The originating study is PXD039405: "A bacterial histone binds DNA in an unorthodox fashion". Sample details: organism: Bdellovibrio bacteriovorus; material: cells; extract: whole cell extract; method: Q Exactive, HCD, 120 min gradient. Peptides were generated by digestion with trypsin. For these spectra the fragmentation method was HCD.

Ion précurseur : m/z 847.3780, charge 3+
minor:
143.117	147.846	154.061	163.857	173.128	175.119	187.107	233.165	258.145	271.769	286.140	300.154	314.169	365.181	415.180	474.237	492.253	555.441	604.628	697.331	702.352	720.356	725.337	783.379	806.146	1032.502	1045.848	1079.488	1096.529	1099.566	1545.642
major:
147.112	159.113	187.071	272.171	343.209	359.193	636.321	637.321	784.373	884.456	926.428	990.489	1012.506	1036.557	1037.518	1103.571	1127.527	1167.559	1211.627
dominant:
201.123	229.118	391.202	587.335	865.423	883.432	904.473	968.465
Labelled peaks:
- 175.119: y1
- 272.171: y2
- 343.209: y3
- 587.335: y5
- 702.352: y6
- 865.423: y7
- 1012.506: y8
- 1127.527: y9
- 187.107: b2
- 258.145: b3
- 637.321: b6
- 784.373: b7
- 883.432: b8
- 1037.518: b10
- 229.118: y4-NH3++
- 159.113: a2
- 300.154: internal VAE
- 314.169: internal AEL
Proposed sequence: SVAELHM(+15.99)VPGM(+15.99)NDDFYDLMAPR
Confidence in the match: confident
Formula: C109H166N28O36S3; Monoisotopic mass: 2539.1182 Da; Backbone bonds with an ion: 14 of 21; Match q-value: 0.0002; Protein match: General secretory pathway protein K (Bd1587, Q6MMN9); Species: Bdellovibrio bacteriovorus; Residues whose order the peaks leave open: S1-V2, E4-H6, P9-G10, M11-D13, L18-M19